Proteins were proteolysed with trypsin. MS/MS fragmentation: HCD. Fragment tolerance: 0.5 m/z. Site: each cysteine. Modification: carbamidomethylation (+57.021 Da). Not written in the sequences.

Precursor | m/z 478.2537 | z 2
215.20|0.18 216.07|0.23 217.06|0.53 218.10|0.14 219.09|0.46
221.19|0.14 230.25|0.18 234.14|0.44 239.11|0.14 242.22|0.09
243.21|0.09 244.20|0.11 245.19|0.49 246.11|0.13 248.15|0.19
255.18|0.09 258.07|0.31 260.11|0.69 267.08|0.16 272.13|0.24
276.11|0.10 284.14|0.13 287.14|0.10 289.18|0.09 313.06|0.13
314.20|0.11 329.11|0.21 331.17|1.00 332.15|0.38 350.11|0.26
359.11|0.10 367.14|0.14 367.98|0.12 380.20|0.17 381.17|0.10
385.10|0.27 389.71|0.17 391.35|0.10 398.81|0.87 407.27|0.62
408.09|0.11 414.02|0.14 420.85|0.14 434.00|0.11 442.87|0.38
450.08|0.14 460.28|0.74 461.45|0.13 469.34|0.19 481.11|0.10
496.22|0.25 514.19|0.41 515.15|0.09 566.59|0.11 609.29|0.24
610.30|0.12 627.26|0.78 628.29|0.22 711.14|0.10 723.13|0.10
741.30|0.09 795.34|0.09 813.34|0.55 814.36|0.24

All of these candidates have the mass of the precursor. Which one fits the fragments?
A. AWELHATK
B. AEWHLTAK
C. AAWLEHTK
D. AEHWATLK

(C)
Matched ions (b and y): 4 for A, 3 for B, 10 for C and 3 for D.

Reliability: 99%
Peaks accounted for: y2 (248.15) | y3 (385.10) | y4 (514.19) | y4^2 (258.07) | y5 (627.26) | y6 (813.34) | y6^2 (407.27) | y7^2 (442.87) | b3 (329.11) | y3-H2O (367.14) | y4-H2O (496.22) | y5-H2O (609.29) | y6-H2O (795.34) | p-H2O^2 (469.34) | y4 iso1 (515.15) | y5-H2O iso1 (610.30) | y5 iso1 (628.29) | y6 iso1 (814.36)